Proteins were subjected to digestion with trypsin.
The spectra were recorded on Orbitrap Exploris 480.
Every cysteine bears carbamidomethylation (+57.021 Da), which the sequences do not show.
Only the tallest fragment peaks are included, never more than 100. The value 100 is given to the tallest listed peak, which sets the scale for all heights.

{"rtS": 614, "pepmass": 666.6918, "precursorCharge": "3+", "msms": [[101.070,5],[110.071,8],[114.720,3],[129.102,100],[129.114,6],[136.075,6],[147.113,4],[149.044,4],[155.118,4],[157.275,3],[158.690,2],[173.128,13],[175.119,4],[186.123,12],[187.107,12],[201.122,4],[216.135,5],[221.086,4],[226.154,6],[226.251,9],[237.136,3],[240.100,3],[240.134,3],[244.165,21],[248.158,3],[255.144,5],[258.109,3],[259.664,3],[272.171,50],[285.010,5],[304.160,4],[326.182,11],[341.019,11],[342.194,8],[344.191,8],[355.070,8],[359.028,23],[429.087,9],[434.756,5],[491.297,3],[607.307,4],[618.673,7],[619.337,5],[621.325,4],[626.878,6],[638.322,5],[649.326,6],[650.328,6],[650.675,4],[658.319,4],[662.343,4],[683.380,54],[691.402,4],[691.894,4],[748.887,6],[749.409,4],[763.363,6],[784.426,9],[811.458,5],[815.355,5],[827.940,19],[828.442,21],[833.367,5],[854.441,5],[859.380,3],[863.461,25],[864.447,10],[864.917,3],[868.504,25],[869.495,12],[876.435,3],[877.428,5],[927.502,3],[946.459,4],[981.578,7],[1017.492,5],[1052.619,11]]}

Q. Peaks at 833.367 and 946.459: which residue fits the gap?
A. The difference is 113.092, which corresponds to leucine or isoleucine (L/I), residue mass 113.084.

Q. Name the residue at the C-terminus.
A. Arginine (R)

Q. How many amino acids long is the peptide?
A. It contains 20 residues.

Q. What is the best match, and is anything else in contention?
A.
1. GSKASADESLALGKPGKEPR	firm

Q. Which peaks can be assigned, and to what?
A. 129.114 [R immonium], 175.119 [y1], 255.144 [b3-18], 272.171 [y2], 326.182 [b4-18], 342.194 [y6^2], 344.191 [b4], 434.756 [y8^2], 491.297 [y9^2], 618.673 [y18^3], 626.878 [y12^2], 683.380 [y6], 691.402 [y13^2], 784.426 [y15^2], 815.355 [b9-18], 827.940 [y16^2], 828.442 [y16^2 iso1], 833.367 [b9], 854.441 [y17-18^2], 863.461 [y17^2], 868.504 [y8], 927.502 [y18^2], 946.459 [b10], 981.578 [y9], 1017.492 [b11], 1052.619 [y10]